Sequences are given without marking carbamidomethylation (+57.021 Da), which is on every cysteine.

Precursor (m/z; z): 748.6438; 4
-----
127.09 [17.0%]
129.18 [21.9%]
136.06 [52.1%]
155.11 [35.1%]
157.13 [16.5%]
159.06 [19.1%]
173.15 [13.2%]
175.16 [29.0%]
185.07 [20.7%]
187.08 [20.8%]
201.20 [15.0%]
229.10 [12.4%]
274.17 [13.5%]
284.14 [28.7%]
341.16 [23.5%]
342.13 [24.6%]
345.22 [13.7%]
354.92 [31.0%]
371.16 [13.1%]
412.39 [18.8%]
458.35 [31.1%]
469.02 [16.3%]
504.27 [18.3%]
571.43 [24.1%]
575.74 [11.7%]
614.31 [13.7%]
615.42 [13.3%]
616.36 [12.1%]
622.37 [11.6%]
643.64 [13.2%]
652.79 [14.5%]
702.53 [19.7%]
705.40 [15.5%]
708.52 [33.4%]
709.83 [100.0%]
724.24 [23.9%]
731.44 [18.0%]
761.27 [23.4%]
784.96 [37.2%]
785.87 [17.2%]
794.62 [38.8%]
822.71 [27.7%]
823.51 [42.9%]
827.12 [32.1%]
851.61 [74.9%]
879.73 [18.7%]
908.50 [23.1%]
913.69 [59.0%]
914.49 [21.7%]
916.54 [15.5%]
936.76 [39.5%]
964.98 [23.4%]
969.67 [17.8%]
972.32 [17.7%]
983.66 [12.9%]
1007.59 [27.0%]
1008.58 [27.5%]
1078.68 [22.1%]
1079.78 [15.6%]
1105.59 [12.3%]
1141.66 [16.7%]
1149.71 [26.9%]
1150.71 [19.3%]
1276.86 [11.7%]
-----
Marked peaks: y1 = 175.16, y2 = 274.17, y3 = 345.22, y3^2+ = 173.15, y4 = 458.35, y5 = 571.43, y6 = 708.52, y6^2+ = 354.92, y7 = 823.51, y7^2+ = 412.39, y8 = 936.76, y8^2+ = 469.02, y9 = 1007.59, y10 = 1078.68, y11 = 1149.71, y20^2+ = 1105.59, y21^3+ = 761.27, y22^3+ = 784.96, y23^3+ = 822.71, y24^2+ = 1276.86, y24^3+ = 851.61, y28^3+ = 964.98, b2 = 157.13, b7-18 = 622.37, a2 = 129.18, Imm-Y = 136.06, y10 isotope = 1079.78, y11 isotope = 1150.71
Peptide matches:
- VGPGESLAAYRVDSPEDVAAALDHLLAVR - 0.99
PTMs: none | Elemental formula: C131H211N37O43 | Theoretical neutral mass: 2990.5461 Da | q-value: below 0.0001 | Neutral mass: 2990.546 Da | Order taken from the database: P3-E5, Y10-V18

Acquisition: The sample was prepared from Mycolicibacterium smegmatis. Experimental condition: material: whole cells; medium: Middlebrook 7H9; time: mid-exponential phase (OD600 0.8); genotype: wild type. Digestion enzyme: trypsin. Spectra were acquired on Orbitrap Fusion. Fragments were measured at unit resolution, so match them within 0.5 m/z.